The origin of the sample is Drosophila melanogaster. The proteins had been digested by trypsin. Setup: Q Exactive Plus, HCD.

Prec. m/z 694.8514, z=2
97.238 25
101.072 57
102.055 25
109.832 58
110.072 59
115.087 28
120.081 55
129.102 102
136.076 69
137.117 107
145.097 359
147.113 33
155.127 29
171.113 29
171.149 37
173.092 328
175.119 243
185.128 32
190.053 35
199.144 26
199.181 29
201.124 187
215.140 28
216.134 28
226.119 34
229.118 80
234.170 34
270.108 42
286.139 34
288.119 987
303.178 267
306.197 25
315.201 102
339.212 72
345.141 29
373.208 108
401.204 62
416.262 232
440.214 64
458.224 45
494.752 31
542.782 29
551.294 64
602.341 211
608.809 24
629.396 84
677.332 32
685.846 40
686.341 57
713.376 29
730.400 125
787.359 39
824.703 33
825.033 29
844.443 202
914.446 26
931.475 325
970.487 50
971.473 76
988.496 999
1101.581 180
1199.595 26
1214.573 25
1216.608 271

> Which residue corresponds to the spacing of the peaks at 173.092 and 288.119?
Between the peaks lies a gap of 115.027, matching aspartate (D), for which the residue mass is 115.027.

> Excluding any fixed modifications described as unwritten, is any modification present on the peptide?
No modifications to list.

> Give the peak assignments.
175.119 is y1 +R | 303.178 is y2 +Q | 416.262 is y3 +L | 602.341 is y4 +W | 730.400 is y5 +Q | 844.443 is y6 +N | 931.475 is y7 +S | 988.496 is y8 +G | 494.752 is y8^2 | 1101.581 is y9 +L | 551.294 is y9^2 | 1216.608 is y10 +D | 608.809 is y10^2 | 173.092 is b2 +TA | 288.119 is b3 +D | 401.204 is b4 +L | 458.224 is b5 +G | 787.359 is b8 +SNQ | 1214.573 is b11 +WLQ | 713.376 is y5-NH3 | 914.446 is y7-NH3 | 970.487 is y8-H2O | 971.473 is y8-NH3 | 542.782 is y9-NH3^2 | 270.108 is b3-H2O | 440.214 is b5-H2O | 145.097 is a2 | 373.208 is a4 | 685.846 is precursor-H2O^2 | 686.341 is precursor-NH3^2 | 171.113 is LG internal | 201.124 is DL-CO internal | 229.118 is DL internal | 286.139 is DLG internal | 101.072 is Q immonium

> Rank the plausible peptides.
TADLGSNQWLQR, probability 0.99